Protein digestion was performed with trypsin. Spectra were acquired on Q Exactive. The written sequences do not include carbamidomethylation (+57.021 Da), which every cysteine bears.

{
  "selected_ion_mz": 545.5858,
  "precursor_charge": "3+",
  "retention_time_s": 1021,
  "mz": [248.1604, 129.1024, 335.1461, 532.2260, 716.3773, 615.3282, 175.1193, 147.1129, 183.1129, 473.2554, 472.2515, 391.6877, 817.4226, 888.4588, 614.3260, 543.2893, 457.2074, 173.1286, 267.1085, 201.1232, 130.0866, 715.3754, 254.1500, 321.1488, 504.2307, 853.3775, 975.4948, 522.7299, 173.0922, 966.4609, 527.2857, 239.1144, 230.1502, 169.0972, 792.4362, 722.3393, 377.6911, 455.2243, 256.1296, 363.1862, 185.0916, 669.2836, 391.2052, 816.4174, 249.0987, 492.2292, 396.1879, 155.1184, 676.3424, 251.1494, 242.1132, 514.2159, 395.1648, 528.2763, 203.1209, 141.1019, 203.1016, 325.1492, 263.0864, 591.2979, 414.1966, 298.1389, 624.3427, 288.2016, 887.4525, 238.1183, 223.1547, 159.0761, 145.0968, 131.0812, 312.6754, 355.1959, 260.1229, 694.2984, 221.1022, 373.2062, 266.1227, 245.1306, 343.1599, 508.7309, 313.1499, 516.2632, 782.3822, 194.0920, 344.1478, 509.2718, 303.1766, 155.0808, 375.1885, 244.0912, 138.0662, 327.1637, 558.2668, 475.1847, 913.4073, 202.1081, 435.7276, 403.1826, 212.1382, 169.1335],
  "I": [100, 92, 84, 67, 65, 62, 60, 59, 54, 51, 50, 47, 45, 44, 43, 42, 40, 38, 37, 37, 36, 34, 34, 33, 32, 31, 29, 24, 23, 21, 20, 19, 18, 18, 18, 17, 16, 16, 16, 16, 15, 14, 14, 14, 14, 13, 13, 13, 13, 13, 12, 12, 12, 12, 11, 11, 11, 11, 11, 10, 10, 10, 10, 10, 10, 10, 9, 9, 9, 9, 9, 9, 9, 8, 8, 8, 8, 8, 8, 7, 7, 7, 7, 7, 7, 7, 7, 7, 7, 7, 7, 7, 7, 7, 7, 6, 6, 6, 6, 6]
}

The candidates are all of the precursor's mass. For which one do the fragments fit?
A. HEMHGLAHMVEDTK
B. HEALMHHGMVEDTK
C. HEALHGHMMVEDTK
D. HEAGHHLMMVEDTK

HEAGHHLMMVEDTK, labeled D. Matched b and y ions per candidate: 11 for A, 11 for B, 14 for C and 18 for D.

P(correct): 99%
Peak labels: 129.1024 y1-H2O, 130.0866 y1-NH3, 147.1129 y1, 173.0922 y3-H2O++, 230.1502 y2-H2O, 239.1144 a2, 248.1604 y2, 249.0987 b2-H2O, 266.1227 AGH internal, 267.1085 b2, 335.1461 b6++, 344.1478 VED internal, 363.1862 y3, 391.6877 b7++, 395.1648 b4, 403.1826 AGHH internal, 457.2074 b8++, 475.1847 MVED internal, 492.2292 y4, 504.2307 a5, 514.2159 b5-H2O, 522.7299 b9++, 532.2260 b5, 591.2979 y5, 669.2836 b6, 694.2984 b12++, 722.3393 y6, 853.3775 y7, 913.4073 b8, 966.4609 y8
Probably mixed in: LSATTAAPAER (2+), giving 175.1193 y1, 201.1232 b2, 373.2062 b4, 472.2515 y4, 543.2893 y5, 614.3260 y6, 715.3754 y7, 816.4174 y8, 887.4525 y9